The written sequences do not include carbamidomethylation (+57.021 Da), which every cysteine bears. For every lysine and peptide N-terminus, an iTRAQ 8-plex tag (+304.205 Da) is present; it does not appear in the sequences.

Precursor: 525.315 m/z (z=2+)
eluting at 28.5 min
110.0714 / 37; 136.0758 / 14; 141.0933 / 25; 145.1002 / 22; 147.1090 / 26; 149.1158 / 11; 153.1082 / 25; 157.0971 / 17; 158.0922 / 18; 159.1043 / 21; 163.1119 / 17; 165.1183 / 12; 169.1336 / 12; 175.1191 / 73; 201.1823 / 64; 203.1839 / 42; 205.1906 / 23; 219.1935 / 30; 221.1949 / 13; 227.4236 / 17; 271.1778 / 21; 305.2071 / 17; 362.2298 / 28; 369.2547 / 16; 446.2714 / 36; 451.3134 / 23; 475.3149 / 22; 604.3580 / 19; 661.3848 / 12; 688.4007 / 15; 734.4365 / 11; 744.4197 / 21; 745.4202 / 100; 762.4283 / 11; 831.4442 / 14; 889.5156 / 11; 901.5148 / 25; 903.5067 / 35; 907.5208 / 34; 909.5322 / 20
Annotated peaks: 158.0922 (y(1)-NH3), 175.1191 (y(1)), 271.1778 (y(2)-NH3), 362.2298 (b(1)), 446.2714 (y(4)), 475.3149 (b(2)), 604.3580 (b(3)), 661.3848 (b(4)), 688.4007 (y(6)), 734.4365 (a(5)), 744.4197 (b(5)-H2O), 762.4283 (b(5))
Best hit: GLEGTIR (98%)
Modified residues: only the fixed ones; Elemental formula: C38[13C]7H80N13[15N]O14; Theoretical neutral mass: 1048.6184 Da; Explained intensity: 28%; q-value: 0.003; Residues whose order the peaks leave open: none

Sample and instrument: organism=Capra hircus. The sample: strain: Anhui white goat; material: ovary; itraq mix: prepubertal and pubertal ovaries. For digestion, trypsin was used. The spectra were recorded on Q Exactive HF.